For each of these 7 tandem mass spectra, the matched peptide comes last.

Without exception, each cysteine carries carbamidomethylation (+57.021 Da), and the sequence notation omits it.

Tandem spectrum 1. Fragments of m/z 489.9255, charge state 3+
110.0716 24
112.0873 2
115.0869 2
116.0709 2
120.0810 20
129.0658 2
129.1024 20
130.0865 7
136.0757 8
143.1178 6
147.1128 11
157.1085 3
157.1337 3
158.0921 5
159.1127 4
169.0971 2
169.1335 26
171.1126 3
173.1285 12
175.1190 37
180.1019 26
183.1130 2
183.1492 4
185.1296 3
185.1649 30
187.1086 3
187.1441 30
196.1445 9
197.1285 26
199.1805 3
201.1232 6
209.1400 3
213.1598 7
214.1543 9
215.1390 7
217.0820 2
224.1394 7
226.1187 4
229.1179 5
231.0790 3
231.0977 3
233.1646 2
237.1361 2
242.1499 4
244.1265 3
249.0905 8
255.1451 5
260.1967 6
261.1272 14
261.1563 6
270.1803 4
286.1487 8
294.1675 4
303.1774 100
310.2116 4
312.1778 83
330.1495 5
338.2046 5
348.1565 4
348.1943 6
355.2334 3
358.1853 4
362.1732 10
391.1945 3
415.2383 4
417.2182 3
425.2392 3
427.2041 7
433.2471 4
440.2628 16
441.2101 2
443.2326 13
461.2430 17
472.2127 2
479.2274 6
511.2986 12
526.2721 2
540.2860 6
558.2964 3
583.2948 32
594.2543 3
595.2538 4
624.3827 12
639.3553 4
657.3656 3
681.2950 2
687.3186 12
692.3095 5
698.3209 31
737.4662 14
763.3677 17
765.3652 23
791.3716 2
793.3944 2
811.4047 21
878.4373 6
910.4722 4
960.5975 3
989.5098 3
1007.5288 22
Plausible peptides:
#1 IM(+15.99)TVPVIDGVDHR 0.99
Calculated monoisotopic mass: 1466.7551 Da
Matched intensity: 39%
Residues whose order the peaks leave open: I1-M2
Fragment annotation: y1 +R = 175.1190, y2 +H = 312.1778, y3 +D = 427.2041, y4 +V = 526.2721, y5 +G = 583.2948, y6 +D = 698.3209, y7 +I = 811.4047, y8 +V = 910.4722, y9 +P = 1007.5288, b2 +IM(+15.99) = 261.1272, b3 +T = 362.1732, b4 +V = 461.2430, b5 +P = 558.2964, b6 +V = 657.3656, y1-H2O = 157.1085, y1-NH3 = 158.0921, y2-H2O = 294.1675, y6-NH3 = 681.2950, y7-H2O = 793.3944, y9-H2O = 989.5098, b2-CH4SO = 197.1285, b4-H2O = 443.2326, b5-H2O = 540.2860, b6-H2O = 639.3553, a4 = 433.2471, int(PVI) = 310.2116, int(M(+15.99)TV-H2O) = 330.1495, int(M(+15.99)TV) = 348.1565, int(PVID) = 425.2392, Imm-H = 110.0716, Imm-R-NH3 = 112.0873

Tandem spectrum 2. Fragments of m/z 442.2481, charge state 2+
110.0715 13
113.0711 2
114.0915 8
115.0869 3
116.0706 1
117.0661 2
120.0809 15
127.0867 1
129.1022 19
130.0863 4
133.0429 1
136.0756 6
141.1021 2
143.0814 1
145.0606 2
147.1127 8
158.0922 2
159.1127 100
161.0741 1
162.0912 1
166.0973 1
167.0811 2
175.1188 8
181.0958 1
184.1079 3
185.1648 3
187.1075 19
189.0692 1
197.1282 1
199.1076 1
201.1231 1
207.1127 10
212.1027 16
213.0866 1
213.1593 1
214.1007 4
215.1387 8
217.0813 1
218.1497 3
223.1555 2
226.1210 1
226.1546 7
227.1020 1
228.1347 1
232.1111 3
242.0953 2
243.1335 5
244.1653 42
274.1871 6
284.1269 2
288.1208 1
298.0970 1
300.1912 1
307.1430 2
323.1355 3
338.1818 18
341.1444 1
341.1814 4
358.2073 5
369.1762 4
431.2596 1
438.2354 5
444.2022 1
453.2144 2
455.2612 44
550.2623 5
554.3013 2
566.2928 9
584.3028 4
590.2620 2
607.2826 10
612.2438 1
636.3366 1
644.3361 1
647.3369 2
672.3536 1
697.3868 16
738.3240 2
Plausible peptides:
#1 SVLEPNPK 0.99
Calculated monoisotopic mass: 882.4811 Da
Matched intensity: 66%
Residues whose order the peaks leave open: S1-V2
Fragment annotation: y1 +K = 147.1127, y2 +P = 244.1653, y3 +N = 358.2073, y4 +P = 455.2612, y4 2+ = 228.1347, y5 +E = 584.3028, y6 +L = 697.3868, b2 +SV = 187.1075, b3 +L = 300.1912, y1-H2O = 129.1022, y1-NH3 = 130.0863, y2-H2O = 226.1546, y3-NH3 = 341.1814, y4-NH3 = 438.2354, y5-H2O = 566.2928, a2 = 159.1127, int(PN-CO) = 184.1079, int(VL-CO) = 185.1648, int(EP-CO) = 199.1076, int(PN) = 212.1027, int(VL) = 213.1593, int(LE-CO) = 215.1387, int(EP) = 227.1020, int(LE) = 243.1335, int(EPN-H2O) = 323.1355, int(EPN) = 341.1444

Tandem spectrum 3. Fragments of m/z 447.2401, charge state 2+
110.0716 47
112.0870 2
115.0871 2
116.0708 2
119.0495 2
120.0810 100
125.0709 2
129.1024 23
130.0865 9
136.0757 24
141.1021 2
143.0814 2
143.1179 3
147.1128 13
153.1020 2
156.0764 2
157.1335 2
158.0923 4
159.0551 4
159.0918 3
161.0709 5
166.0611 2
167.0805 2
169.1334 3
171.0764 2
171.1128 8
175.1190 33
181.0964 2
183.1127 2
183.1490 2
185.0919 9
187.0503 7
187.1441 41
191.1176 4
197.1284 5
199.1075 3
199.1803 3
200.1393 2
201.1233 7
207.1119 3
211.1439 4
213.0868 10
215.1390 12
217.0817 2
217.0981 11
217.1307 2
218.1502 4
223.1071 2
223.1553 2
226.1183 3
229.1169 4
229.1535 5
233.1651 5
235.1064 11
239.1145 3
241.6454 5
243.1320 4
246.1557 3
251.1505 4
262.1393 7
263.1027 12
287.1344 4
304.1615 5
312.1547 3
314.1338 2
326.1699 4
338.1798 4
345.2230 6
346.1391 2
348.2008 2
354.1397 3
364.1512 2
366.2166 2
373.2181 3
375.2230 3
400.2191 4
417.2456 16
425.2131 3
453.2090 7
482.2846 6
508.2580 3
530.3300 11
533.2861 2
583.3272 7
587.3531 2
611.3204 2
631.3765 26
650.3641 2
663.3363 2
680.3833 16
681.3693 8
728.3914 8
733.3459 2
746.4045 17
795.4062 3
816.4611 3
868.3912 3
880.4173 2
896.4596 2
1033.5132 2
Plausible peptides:
#1 FDTLLER 0.99
Calculated monoisotopic mass: 892.4654 Da
Matched intensity: 36%
Residues whose order the peaks leave open: none
Fragment annotation: y1 +R = 175.1190, y2 +E = 304.1615, y3 +L = 417.2456, y4 +L = 530.3300, y5 +T = 631.3765, y6 +D = 746.4045, b2 +FD = 263.1027, b3 +T = 364.1512, y1-NH3 = 158.0923, y2-NH3 = 287.1344, y3-NH3 = 400.2191, y6-H2O = 728.3914, b3-H2O = 346.1391, a2 = 235.1064, Imm-R-NH3 = 112.0870, Imm-F = 120.0810

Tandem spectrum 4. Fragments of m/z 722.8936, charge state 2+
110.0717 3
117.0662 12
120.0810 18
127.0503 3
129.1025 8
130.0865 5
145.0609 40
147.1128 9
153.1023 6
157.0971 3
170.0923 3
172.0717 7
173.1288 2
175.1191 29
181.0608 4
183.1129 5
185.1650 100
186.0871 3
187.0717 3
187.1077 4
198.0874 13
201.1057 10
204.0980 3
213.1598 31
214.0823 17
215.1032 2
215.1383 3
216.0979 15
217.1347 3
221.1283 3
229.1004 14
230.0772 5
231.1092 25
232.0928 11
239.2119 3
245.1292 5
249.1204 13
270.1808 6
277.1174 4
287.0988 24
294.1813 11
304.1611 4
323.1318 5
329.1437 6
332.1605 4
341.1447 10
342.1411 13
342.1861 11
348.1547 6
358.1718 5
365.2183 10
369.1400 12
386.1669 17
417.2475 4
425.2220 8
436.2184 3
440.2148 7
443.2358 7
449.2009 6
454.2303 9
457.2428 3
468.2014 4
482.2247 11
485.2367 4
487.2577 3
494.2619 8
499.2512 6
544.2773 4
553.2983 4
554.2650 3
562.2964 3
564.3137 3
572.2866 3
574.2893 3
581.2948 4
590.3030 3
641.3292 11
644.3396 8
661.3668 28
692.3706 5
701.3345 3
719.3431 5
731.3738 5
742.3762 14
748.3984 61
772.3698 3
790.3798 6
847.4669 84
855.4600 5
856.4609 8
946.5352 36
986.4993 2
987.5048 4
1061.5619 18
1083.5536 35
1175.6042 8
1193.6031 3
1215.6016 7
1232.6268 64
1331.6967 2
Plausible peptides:
#1 LVGNDVVSPFLER 0.99
Calculated monoisotopic mass: 1443.7722 Da
Matched intensity: 56%
Residues whose order the peaks leave open: none
Fragment annotation: y1 +R = 175.1191, y2 +E = 304.1611, y3 +L = 417.2475, y4 +F = 564.3137, y5 +P = 661.3668, y6 +S = 748.3984, y7 +V = 847.4669, y8 +V = 946.5352, y9 +D = 1061.5619, y10 +N = 1175.6042, y11 +G = 1232.6268, y12 +V = 1331.6967, b2 +LV = 213.1598, b3 +G = 270.1808, b5 +ND = 499.2512, y5-NH3 = 644.3396, y6-NH3 = 731.3738, y11-NH3 = 1215.6016, b5-NH3 = 482.2247, b6-NH3 = 581.2948, a2 = 185.1650, int(VG-CO) = 129.1025, int(VG) = 157.0971, int(GN) = 172.0717, int(VS) = 187.1077, int(DV) = 215.1032, int(PF-CO) = 217.1347, int(ND) = 230.0772, int(PF) = 245.1292, int(GND) = 287.0988, int(NDV) = 329.1437, int(SPF) = 332.1605, int(VGND) = 386.1669, int(PFLE) = 487.2577, Imm-F = 120.0810

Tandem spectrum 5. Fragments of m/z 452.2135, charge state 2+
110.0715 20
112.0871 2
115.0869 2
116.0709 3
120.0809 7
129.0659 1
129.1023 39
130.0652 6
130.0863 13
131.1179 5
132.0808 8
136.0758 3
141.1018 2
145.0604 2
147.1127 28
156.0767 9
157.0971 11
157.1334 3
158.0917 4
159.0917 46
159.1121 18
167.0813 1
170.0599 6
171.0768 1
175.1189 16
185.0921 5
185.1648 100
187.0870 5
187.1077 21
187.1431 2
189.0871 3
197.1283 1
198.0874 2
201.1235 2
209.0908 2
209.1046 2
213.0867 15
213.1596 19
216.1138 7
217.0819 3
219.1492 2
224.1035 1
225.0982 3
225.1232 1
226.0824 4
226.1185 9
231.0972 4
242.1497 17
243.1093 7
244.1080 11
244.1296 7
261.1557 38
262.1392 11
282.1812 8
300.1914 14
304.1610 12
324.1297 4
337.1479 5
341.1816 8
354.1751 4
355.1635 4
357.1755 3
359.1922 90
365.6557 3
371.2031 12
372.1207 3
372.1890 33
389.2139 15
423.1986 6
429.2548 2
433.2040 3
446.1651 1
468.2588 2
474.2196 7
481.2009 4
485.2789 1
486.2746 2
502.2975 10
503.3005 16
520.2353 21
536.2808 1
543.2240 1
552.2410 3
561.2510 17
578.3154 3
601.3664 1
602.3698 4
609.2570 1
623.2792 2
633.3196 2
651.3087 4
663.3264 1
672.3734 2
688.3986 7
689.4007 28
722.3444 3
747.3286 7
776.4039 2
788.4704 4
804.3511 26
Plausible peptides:
#1 VGWSDPDK 0.99
Calculated monoisotopic mass: 902.4134 Da
Matched intensity: 32%
Species: Spodoptera frugiperda
Residues whose order the peaks leave open: none
Fragment annotation: y1 +K = 147.1127, y2 +D = 262.1392, y3 +P = 359.1922, y4 +D = 474.2196, y5 +S = 561.2510, y6 +W = 747.3286, y7 +G = 804.3511, b2 +VG = 157.0971, y1-NH3 = 130.0863, y2-H2O = 244.1296, y3-H2O = 341.1816, y6-NH3 2+ = 365.6557, a2 = 129.1023, int(GWSD) = 446.1651, Imm-W = 159.0917

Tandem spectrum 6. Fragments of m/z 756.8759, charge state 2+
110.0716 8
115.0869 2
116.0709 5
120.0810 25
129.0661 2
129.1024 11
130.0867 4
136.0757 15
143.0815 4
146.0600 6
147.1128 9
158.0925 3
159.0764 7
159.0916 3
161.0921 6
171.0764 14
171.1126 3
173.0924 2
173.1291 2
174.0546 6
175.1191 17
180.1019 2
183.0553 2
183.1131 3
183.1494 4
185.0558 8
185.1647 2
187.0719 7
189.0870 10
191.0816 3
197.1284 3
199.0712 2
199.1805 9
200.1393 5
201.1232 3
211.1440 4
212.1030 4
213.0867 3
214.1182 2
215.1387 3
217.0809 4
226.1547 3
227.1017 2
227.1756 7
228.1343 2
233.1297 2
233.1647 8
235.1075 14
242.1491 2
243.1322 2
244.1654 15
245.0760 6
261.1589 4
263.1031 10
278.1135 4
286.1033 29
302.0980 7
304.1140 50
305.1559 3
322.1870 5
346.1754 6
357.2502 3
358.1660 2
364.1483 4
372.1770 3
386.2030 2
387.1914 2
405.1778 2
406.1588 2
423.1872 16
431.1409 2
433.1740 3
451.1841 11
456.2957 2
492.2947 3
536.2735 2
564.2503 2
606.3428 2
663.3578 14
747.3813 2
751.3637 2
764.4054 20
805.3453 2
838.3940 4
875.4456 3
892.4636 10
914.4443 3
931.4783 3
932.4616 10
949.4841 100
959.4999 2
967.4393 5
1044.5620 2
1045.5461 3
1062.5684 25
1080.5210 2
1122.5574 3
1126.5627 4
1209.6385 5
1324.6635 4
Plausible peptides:
#1 STDFIGQTGNGLFR 0.99
Calculated monoisotopic mass: 1511.7369 Da
Matched intensity: 64%
Residues whose order the peaks leave open: S1-T2, G9-N10, G11-L12
Fragment annotation: y1 +R = 175.1191, y2 +F = 322.1870, y4 +GL = 492.2947, y6 +GN = 663.3578, y7 +T = 764.4054, y8 +Q = 892.4636, y9 +G = 949.4841, y10 +I = 1062.5684, y11 +F = 1209.6385, y12 +D = 1324.6635, b2 +ST = 189.0870, b3 +D = 304.1140, b4 +F = 451.1841, y1-NH3 = 158.0925, y7-NH3 = 747.3813, y8-NH3 = 875.4456, y9-H2O = 931.4783, y9-NH3 = 932.4616, y10-H2O = 1044.5620, y10-NH3 = 1045.5461, b2-H2O = 171.0764, b3-H2O = 286.1033, b4-H2O = 433.1740, a2 = 161.0921, a4 = 423.1872, int(TG) = 159.0764, int(IG) = 171.1126, int(TD-H2O) = 199.0712, int(TD) = 217.0809, int(FI-CO) = 233.1647, int(DF-CO) = 235.1075, int(FI) = 261.1589, int(DF) = 263.1031, int(TDF) = 364.1483, Imm-F = 120.0810

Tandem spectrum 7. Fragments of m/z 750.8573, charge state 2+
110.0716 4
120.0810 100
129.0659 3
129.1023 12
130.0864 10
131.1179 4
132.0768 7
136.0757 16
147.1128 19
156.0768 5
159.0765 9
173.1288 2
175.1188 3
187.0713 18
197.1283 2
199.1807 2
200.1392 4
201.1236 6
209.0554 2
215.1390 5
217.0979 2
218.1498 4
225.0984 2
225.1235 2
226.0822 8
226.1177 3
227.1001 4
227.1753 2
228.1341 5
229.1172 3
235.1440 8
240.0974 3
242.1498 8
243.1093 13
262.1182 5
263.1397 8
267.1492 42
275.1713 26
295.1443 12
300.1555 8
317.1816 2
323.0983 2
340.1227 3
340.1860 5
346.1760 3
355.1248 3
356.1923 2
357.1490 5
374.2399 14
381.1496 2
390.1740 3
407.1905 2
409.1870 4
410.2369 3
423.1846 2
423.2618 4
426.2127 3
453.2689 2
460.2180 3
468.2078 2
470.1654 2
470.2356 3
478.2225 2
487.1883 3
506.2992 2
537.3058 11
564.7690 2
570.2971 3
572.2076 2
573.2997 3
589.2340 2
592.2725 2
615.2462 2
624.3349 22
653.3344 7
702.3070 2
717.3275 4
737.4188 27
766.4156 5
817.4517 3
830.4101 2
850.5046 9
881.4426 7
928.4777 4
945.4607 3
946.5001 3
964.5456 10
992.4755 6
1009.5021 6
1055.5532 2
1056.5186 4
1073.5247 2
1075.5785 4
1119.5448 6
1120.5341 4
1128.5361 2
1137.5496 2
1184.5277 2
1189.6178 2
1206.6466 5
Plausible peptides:
#1 DALQQDIM(+15.99)M(+15.99)YIK 0.99
Calculated monoisotopic mass: 1499.7000 Da
Matched intensity: 21%
Residues whose order the peaks leave open: D1-A2, Q4-D6, Y10-I11
Fragment annotation: y1 +K = 147.1128, y3 +YI = 423.2618, y4 +M(+15.99) = 570.2971, y5 +M(+15.99) = 717.3275, y6 +I = 830.4101, b2 +DA = 187.0713, b3 +L = 300.1555, y1-H2O = 129.1023, y1-NH3 = 130.0864, y4-CH4SO = 506.2992, y5-CH4SO = 653.3344, y6-CH4SO = 766.4156, y6-NH3 2+ = 407.1905, y7-CH4SO = 881.4426, y8-CH4SO = 1009.5021, y9-NH3 = 1184.5277, y9-H2O 2+ = 592.2725, a2 = 159.0765, Imm-Y = 136.0757

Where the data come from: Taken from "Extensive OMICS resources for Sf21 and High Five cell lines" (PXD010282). Species listed for the study: Spodoptera frugiperda and Trichoplusia ni. The sample was digested using trypsin. Where isotope peaks gave a fragment's charge, it was converted to its singly charged m/z.